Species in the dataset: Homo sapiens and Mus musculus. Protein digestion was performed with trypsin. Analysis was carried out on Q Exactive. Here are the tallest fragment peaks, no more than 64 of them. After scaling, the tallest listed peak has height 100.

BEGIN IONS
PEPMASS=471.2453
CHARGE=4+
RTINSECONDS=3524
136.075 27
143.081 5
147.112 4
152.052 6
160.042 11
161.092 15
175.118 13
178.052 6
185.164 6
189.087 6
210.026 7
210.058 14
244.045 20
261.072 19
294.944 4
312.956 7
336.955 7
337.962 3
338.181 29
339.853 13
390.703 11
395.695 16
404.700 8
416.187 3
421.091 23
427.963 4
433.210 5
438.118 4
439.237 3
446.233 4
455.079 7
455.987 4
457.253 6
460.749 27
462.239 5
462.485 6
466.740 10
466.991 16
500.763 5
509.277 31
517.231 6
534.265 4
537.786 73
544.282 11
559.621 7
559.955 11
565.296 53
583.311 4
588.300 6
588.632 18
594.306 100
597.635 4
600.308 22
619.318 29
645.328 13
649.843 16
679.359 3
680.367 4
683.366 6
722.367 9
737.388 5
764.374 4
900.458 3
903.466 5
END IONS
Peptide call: TSGRDKYGPPVRTEYR
Estimated confidence: 0.99
Modifications: none; Molecular formula: C81H128N26O26; Monoisotopic mass: 1880.9493 Da; Precursor error: +1.5 ppm; Share of listed intensity explained: 62%; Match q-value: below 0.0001; Order not shown by the fragments: G3-D5, P10-E14
Peaks accounted for:
ion	m/z
immonium Y	136.075
a2	161.092
y1	175.118
b2	189.087
y2	338.181
y8^3	339.853
b7-H2O^2	395.695
b7^2	404.700
int(SGRD)	416.187
b8^2	433.210
int(GRDK)	457.253
y7^2	460.749
precursor-H2O^4	466.740
precursor-NH3^4	466.991
y8-NH3^2	500.763
y8^2	509.277
b5	517.231
y9^2	537.786
y14^3	565.296
y15^3	594.306
y10^2	619.318
b6	645.328
int(PPVRTE)	680.367
y11^2	683.366
b14-NH3^2	764.374
y7-NH3	903.466